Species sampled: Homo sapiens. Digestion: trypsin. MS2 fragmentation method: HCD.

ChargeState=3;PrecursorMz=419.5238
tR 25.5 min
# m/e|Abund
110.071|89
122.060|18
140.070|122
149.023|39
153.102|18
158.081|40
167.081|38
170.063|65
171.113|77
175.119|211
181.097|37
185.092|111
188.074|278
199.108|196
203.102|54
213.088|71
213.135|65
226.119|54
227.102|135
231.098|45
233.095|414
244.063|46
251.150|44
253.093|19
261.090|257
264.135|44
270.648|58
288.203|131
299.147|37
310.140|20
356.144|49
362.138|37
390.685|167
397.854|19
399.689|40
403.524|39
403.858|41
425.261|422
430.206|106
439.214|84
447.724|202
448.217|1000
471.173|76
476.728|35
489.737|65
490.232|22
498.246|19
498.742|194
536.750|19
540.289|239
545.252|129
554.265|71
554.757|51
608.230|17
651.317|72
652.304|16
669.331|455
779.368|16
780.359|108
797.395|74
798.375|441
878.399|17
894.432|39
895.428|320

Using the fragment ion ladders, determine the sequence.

Precursor m/z = 419.5238, charge = 3+, neutral mass = 1255.550 Da.

y ladder, read from the C-terminal end, beginning with water plus a proton (19.018):
y1 175.119: +156.101 = R
y2 288.203: +113.084 = L/I
y3 425.261: +137.058 = H
y4 540.289: +115.028 = D
y5 669.331: +129.042 = E
y6 798.375: +129.044 = a gap consistent with E
y7 895.428: +97.053 = P
From the last y ion up to MH+: 361.13 = a stretch that the mass alone does not identify

The b ions, taken from the N-terminus, build up from a proton (1.007):
b2 261.090: +260.083 = a gap that fits E + M (order open)
b3 362.138: +101.048 = T

Reading, N- to C-terminus: [gap 260.083]TP[gap 129.044]EDHLR (unresolved stretches are given as masses). Read L as L or I.

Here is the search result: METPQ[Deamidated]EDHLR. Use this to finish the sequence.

260.083 = ME (calculated 260.083)
129.044 = Q[Deamidated] (calculated 129.043)
The peptide's calculated mass is 1255.550 Da.

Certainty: 0.99
Labelled peaks:
mz,ion
175.119,y1
288.203,y2
425.261,y3
213.135,y3²⁺
540.289,y4
270.648,y4²⁺
669.331,y5
798.375,y6
399.689,y6²⁺
895.428,y7
448.217,y7²⁺
299.147,y7³⁺
498.742,y8²⁺
261.090,b2
362.138,b3
651.317,y5-H2O
652.304,y5-NH3
780.359,y6-H2O
390.685,y6-H2O²⁺
878.399,y7-NH3
439.214,y7-H2O²⁺
489.737,y8-H2O²⁺
490.232,y8-NH3²⁺
233.095,a2
171.113,int. TP-CO
181.097,int. TP-H2O
199.108,int. TP
203.102,int. ET-CO
213.088,int. ET-H2O
227.102,int. PQ[Deamidated]
231.098,int. ET
251.150,int. HL
253.093,int. DH
356.144,int. PQ[Deamidated]E
471.173,int. PQ[Deamidated]ED
608.230,int. PQ[Deamidated]EDH
110.071,imm. H